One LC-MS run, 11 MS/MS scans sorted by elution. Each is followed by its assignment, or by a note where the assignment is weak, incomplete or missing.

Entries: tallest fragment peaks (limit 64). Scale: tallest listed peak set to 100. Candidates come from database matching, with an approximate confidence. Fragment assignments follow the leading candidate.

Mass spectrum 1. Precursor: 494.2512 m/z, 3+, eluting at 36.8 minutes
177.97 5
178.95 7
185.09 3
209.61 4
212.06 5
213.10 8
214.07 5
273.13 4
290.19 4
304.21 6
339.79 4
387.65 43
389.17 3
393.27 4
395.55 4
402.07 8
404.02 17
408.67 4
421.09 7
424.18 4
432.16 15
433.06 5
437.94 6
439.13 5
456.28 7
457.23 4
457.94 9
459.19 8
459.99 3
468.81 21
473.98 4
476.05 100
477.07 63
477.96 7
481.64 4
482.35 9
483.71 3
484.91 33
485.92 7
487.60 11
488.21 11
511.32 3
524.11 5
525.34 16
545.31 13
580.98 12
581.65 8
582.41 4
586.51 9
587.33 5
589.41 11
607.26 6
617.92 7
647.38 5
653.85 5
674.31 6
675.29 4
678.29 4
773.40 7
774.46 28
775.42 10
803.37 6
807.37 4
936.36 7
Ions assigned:
432.16 → y3+ +QER
545.31 → y4+ +I
674.31 → y5+ +E
803.37 → y6+ +E
437.94 → y7++ +A
607.26 → b5+
678.29 → b6+ +A
339.79 → b6++
807.37 → b7+ +E
404.02 → b7++
936.36 → b8+ +E
468.81 → b8++
525.34 → b9++ +I
653.85 → b11++ +QE
589.41 → b10++ or b5-H2O+
488.21 → precursor-H2O+++
433.06 → y3+ iso1
Top hit: NHEILAEEIQER
How sure: 0.95
Could also be: n/a
Mods: none
Theoretical neutral mass: 1479.7318 Da
Intensity explained: 23%
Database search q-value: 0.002
Stretches of unproven order: N1-L5, Q10-E11

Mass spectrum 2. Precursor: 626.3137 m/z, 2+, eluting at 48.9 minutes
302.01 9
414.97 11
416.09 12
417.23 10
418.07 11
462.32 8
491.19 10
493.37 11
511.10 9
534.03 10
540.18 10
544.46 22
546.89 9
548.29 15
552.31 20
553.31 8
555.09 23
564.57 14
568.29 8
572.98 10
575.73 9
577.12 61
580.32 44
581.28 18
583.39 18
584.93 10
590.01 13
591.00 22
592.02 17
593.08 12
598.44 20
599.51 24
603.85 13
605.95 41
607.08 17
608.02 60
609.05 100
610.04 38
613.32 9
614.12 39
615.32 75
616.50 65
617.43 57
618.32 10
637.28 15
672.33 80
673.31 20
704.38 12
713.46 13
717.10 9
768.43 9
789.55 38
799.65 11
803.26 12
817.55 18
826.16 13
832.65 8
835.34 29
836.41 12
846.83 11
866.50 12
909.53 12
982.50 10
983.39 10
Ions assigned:
615.32 → y6+
672.33 → y7+ +G
835.34 → y8+ +Y
982.50 → y9+ +F
548.29 → y10++ +L
580.32 → b5+
637.28 → b6+ +G
552.31 → a5+
581.28 → b5+ iso1
673.31 → y7+ iso1
836.41 → y8+ iso1
Top hit: GVLFYGPPGC(+57.02)GK
How sure: 0.75
Could also be: something unlisted [0.25]

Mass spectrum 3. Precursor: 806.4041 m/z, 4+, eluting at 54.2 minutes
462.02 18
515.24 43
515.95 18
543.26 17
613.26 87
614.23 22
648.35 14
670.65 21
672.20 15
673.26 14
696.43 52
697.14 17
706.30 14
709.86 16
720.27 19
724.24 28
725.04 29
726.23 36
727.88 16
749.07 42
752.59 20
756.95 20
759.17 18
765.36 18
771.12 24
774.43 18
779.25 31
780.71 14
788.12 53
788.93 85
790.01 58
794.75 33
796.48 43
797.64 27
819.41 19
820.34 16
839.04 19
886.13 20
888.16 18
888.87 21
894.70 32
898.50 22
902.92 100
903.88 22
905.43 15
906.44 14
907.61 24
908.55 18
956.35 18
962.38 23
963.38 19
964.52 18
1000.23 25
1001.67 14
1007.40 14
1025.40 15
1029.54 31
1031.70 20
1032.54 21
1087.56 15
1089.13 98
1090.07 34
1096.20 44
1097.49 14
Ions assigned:
543.26 → y5+
672.20 → y6+ +E
819.41 → y7+ +F
1029.54 → y9+ +PL
515.24 → y9++
696.43 → y13++
706.30 → b15++
788.12 → b16++ +Y
1097.49 → b22++
Top hit: QPIGTAAQGGGDDKDYKEPPPAPLFEPGELK
How sure: 0.90
Could also be: n/a
Mods: none
Theoretical neutral mass: 3221.5881 Da
Intensity explained: 14%
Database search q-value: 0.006
Stretches of unproven order: Q1-D15, K17-E18, P19-A22, P23-L24, P27-K31

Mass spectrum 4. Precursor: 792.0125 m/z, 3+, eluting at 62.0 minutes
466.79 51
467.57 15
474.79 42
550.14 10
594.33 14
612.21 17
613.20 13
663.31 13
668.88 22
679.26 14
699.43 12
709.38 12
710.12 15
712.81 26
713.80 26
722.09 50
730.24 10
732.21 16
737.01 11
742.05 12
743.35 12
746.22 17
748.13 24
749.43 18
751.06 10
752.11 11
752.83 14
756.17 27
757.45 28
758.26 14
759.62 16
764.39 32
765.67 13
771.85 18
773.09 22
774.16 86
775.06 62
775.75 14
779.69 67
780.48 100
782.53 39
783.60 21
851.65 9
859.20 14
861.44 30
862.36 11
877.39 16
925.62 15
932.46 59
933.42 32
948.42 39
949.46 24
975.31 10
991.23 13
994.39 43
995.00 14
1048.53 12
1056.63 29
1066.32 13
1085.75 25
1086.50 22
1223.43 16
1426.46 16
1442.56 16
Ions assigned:
550.14 → y5+
679.26 → y6+ +E
780.48 → y7+ +T
474.79 → y9++ +PA
757.45 → y14++
732.21 → b7+
861.44 → b8+ +E
663.31 → b12++
1426.46 → b13+ +T
948.42 → y9+ or b18++
862.36 → b8+ iso1
Top hit: MLMDGAIEYEDGTPATEAQM(+15.99)GK
How sure: 0.40
Could also be: MLM(+15.99)DGAIEYEDGTPATEAQMGK [0.25]; M(+15.99)LMDGAIEYEDGTPATEAQMGK [0.25]
These differ only in where the modification sits.

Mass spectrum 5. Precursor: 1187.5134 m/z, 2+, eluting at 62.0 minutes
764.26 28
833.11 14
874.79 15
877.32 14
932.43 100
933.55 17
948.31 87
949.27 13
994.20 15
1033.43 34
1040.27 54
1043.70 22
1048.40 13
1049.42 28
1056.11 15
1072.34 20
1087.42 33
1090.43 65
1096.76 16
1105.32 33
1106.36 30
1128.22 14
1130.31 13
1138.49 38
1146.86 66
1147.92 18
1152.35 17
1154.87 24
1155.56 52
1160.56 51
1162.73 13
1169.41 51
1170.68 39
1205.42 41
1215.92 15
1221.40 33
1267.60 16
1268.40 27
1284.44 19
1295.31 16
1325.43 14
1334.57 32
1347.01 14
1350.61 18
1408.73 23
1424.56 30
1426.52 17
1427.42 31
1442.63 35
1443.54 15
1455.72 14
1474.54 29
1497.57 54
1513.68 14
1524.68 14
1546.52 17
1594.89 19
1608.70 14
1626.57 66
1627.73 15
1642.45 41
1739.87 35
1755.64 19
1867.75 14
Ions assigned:
764.26 → y7+
932.43 → y9+ +PA
1033.43 → y10+ +T
1090.43 → y11+ +G
1205.42 → y12+ +D
1334.57 → y13+ +E
1497.57 → y14+ +Y
1626.57 → y15+ +E
1739.87 → y16+ +I
1867.75 → y18+ +GA
877.32 → b8+
1040.27 → b9+ +Y
1169.41 → b10+ +E
1284.44 → b11+ +D
1442.63 → b13+ +GT
1072.34 → y11-H2O+
1608.70 → y15-H2O+
1424.56 → b13-H2O+
933.55 → y9+ iso1
1443.54 → b13+ iso1
1627.73 → y15+ iso1
Top hit: MLM(+15.99)DGAIEYEDGTPATEAQMGK
How sure: 0.45
Could also be: M(+15.99)LMDGAIEYEDGTPATEAQMGK [0.40]
These differ only in where the modification sits.

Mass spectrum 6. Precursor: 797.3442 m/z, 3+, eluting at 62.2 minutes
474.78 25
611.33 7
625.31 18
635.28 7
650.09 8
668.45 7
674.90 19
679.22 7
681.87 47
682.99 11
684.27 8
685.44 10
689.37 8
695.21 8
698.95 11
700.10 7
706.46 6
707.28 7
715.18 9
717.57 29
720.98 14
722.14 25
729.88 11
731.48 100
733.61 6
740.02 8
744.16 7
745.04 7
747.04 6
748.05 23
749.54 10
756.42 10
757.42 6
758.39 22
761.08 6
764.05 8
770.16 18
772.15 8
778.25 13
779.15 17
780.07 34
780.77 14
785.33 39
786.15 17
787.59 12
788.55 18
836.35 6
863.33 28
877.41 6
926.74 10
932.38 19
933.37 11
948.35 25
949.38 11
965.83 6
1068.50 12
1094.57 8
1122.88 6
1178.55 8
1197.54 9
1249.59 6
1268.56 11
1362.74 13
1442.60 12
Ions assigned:
679.22 → y6+
780.07 → y7+ +T
948.35 → y9+ +PA
474.78 → y9++
611.33 → y12++ +DGT
635.28 → b6+
877.41 → b8+ +IE
1442.60 → b13+
722.14 → b13++
770.16 → b14++ +P
949.38 → y9+ iso1
Top hit: MLM(+15.99)DGAIEYEDGTPATEAQM(+15.99)GK
How sure: 0.50
Could also be: M(+15.99)LMDGAIEYEDGTPATEAQM(+15.99)GK [0.40]
These differ only in where the modification sits.

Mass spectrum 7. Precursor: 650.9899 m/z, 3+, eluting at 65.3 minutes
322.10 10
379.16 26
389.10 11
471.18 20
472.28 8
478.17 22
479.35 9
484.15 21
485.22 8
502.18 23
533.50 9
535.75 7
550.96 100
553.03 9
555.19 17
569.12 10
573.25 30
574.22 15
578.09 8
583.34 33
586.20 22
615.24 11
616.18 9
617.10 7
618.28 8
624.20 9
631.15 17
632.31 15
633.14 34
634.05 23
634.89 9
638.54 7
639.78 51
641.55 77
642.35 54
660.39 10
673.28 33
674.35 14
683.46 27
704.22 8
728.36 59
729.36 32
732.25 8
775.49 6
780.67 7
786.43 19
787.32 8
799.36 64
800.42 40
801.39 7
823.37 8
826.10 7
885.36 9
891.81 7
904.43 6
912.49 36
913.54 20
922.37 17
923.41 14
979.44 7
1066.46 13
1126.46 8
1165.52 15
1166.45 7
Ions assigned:
471.18 → y4+
586.20 → y5+ +D
673.28 → y6+ +S
786.43 → y7+ +L
885.36 → y8+ +V
624.20 → y11++ +AYQ
704.22 → b6+
775.49 → b7+ +A
1066.46 → b9+ +YQ
1165.52 → b10+ +V
583.34 → b10++
639.78 → b11++ +L
683.46 → b12++ +S
569.12 → y5-NH3+
472.28 → y4+ iso1
674.35 → y6+ iso1
787.32 → y7+ iso1
1166.45 → b10+ iso1
Top hit: FQELGEAYQVLSDPAQR
How sure: 0.90
Could also be: n/a
Mods: none
Theoretical neutral mass: 1949.9483 Da
Intensity explained: 25%
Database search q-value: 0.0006
Stretches of unproven order: F1-E6, Y8-Q9, P14-R17

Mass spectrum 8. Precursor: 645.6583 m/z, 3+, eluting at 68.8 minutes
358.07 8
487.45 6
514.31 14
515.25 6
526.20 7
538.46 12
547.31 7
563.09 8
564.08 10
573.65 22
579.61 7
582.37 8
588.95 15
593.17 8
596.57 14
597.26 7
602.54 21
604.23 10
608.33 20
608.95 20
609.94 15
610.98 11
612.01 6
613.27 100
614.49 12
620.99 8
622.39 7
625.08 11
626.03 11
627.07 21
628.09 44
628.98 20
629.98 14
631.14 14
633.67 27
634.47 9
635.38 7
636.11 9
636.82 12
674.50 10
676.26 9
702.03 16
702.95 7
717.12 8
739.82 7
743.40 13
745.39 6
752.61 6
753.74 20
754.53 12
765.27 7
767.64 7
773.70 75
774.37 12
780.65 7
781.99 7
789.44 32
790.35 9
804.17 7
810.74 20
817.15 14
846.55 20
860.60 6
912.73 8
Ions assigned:
358.07 → y3+ +NPK
743.40 → y7+
676.26 → b6+
846.55 → b15++
789.44 → b7+ or b14++
Top hit: TPNSYILQQFENAANPK
How sure: 0.65
Could also be: something unlisted [0.35]

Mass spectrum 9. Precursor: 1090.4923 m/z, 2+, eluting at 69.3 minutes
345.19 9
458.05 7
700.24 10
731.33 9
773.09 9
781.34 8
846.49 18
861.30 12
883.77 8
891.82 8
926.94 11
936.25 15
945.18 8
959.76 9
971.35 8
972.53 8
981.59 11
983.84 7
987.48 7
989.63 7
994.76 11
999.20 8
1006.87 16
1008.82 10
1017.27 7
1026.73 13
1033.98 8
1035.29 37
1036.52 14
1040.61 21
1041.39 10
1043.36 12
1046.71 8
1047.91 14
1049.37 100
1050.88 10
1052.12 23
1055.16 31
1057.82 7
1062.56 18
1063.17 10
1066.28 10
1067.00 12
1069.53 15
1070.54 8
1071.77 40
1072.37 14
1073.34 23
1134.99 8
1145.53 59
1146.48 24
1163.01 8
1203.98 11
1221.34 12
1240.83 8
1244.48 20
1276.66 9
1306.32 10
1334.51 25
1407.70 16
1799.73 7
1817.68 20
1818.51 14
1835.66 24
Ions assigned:
345.19 → y3+ +PTK
458.05 → y4+ +I
731.33 → y7+ +ATT
846.49 → y8+ +D
1145.53 → y11+ +GEI
1244.48 → y12+ +V
1407.70 → y13+ +Y
981.59 → y17++
1055.16 → y18++ +M(+15.99)
773.09 → b6+
936.25 → b7+ +Y
1035.29 → b8+ +V
1221.34 → b10+ +GE
1334.51 → b11+ +I
1835.66 → b16+
972.53 → y17-H2O++
1017.27 → b8-H2O+
1817.68 → b16-H2O+
1146.48 → y11+ iso1
1818.51 → b16-H2O+ iso1
Top hit: AM(+15.99)M(+15.99)DEYYVGEIDATTIPTK
How sure: 0.99
Could also be: n/a
Mods: oxidation on M2 and oxidation on M3
Theoretical neutral mass: 2178.9701 Da
Intensity explained: 38%
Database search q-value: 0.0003
Stretches of unproven order: M3-Y6, G9-E10, A13-T15, P17-K19

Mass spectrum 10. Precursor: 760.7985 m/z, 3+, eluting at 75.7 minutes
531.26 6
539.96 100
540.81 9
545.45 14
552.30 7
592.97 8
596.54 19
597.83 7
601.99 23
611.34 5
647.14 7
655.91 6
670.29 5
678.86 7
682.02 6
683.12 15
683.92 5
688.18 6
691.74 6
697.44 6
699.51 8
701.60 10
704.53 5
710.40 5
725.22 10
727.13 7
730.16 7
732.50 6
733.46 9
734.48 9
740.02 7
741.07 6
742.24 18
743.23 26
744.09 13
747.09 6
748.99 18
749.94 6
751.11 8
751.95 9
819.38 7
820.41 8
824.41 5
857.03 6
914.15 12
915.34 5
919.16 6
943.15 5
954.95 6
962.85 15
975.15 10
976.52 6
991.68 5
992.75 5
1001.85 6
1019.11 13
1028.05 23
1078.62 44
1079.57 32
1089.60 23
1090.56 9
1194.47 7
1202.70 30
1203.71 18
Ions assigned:
1078.62 → y10+
539.96 → y10++
596.54 → y11++ +I
914.15 → y18++
1028.05 → y21++ +AGV
1089.60 → b12+
545.45 → b12++
1202.70 → b13+ +I
601.99 → b13++
962.85 → b20++
592.97 → b13-H2O++
1079.57 → y10+ iso1
1090.56 → b12+ iso1
1203.71 → b13+ iso1
Top hit: LLAGVTIAHGGVIPNINAVLLPK
How sure: 0.85
Could also be: something unlisted [0.15]
Mods: none
Theoretical neutral mass: 2279.3729 Da
Intensity explained: 48%
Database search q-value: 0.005
Stretches of unproven order: A3-V5, T6-V12, P14-L20, L21-K23

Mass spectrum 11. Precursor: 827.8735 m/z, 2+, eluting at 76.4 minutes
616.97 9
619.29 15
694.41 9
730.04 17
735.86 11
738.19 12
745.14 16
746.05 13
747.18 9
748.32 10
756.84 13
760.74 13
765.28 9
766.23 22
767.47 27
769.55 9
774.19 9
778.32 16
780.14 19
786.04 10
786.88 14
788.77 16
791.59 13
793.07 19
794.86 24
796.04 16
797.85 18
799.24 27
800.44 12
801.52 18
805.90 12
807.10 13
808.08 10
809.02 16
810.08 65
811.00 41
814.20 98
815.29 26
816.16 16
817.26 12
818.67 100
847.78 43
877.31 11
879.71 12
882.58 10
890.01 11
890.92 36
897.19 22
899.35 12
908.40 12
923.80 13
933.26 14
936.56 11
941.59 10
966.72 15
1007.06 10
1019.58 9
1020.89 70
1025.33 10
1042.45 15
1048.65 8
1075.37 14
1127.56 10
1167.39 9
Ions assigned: none made
Top hit: unknown

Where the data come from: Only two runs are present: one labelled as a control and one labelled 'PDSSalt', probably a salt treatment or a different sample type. Digestion enzyme: trypsin. Precursor fragmentation: CID. Fragments were measured at unit resolution, so match them within 0.5 m/z.